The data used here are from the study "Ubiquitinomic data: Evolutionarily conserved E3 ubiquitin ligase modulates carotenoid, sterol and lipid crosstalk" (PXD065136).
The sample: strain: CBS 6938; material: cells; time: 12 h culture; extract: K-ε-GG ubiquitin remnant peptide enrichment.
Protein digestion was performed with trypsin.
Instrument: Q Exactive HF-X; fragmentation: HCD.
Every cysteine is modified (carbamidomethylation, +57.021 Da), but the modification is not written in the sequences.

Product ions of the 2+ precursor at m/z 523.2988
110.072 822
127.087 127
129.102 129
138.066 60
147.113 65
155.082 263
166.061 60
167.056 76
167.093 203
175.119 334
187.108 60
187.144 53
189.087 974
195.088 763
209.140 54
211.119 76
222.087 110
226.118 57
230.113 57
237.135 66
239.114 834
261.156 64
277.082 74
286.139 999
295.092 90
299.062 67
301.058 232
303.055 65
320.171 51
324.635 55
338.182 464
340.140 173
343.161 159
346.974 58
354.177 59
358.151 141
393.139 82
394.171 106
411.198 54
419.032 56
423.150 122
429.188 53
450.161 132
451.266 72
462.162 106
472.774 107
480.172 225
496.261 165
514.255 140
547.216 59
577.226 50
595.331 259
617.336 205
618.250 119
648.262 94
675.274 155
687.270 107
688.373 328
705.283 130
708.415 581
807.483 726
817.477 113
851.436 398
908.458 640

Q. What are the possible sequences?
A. THVLVSPHR
Confidence: 0.99

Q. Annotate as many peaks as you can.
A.
imm. H	110.072
y1	175.119
a2	211.119
b2	239.114
b3-H2O	320.171
b3	338.182
b4	451.266
y8^2	472.774
y4	496.261
y5	595.331
y6	708.415
y7	807.483
Likely also present: HGYAGGVASAR, 2+, precursor 523.26. Ions: b2 195.088, b3 358.151, b4 429.188, y7 617.336, y8 688.373, y9 851.436, y10 908.458